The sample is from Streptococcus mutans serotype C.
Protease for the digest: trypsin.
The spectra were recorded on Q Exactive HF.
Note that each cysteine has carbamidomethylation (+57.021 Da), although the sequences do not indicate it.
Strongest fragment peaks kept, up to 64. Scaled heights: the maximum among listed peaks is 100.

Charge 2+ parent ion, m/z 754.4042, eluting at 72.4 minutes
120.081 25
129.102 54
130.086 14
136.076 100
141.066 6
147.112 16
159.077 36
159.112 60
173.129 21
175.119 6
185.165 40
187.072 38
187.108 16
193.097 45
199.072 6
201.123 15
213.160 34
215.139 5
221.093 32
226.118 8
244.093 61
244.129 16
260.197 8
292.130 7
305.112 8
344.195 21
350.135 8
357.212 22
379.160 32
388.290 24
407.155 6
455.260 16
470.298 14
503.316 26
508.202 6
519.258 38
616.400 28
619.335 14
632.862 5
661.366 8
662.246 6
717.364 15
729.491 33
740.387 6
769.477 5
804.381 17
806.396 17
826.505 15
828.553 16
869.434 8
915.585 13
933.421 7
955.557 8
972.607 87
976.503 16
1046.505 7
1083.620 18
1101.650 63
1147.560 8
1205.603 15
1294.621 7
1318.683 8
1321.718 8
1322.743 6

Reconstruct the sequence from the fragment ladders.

Precursor: m/z 754.4042; charge: 2+; neutral mass: 1506.794 Da.

With water plus a proton (19.018) as the starting point, the y ladder from the C-terminus reads:
y1 147.112: +128.094 = K
y2 260.197: +113.085 = L/I
y3 388.290: +128.093 = K
y4 503.316: +115.026 = D
y5 616.400: +113.084 = L/I
y6 729.491: +113.091 = L/I
y7 828.553: +99.062 = V
y8 915.585: +87.032 = S
y9 972.607: +57.022 = G
y10 1101.650: +129.043 = E
y12 1321.718: +220.068 = a gap that may be G + Y (this step gives no order)
From: last y ion; to: whole peptide (MH+); difference: 186.08 = a gap that may be W, or A + D, or E + G, or S + V (this step gives no order)

Stepping through the b ions from the N-terminus, beginning from a proton (1.007):
b(n) 187.072: +186.065 = a gap that may be W, or A + D, or E + G (this step gives no order)
b(n) 244.093: +57.021 = G
b(n) 407.155: +163.062 = Y

Result: <gap 186.065>GYEGSVLLDKLK, incomplete where a mass is shown. Each L may be isoleucine.

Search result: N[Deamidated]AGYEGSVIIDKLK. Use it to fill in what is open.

186.065 = N[Deamidated]A (calculated 186.064)
The peptide's calculated mass is 1506.793 Da.

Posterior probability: 0.95
Explained peaks: 129.102 -> y_1-18; 130.086 -> y_1-17; 136.076 -> immonium Y; 147.112 -> y_1; 159.077 -> a_2; 159.112 -> int(SV-28); 185.165 -> int(VI-28); 187.072 -> b_2; 187.108 -> int(SV); 193.097 -> int(GY-28); 213.160 -> int(VI); 221.093 -> int(GY); 244.093 -> b_3; 244.129 -> int(DK); 260.197 -> y_2; 292.130 -> int(AGY); 350.135 -> int(GYE); 357.212 -> int(IDK); 379.160 -> a_4; 388.290 -> y_3; 407.155 -> b_4; 470.298 -> int(IIDK); 503.316 -> y_4; 616.400 -> y_5; 632.862 -> y_11^2; 661.366 -> y_12^2; 662.246 -> b_7-18; 729.491 -> y_6; 828.553 -> y_7; 915.585 -> y_8; 972.607 -> y_9; 1101.650 -> y_10; 1321.718 -> y_12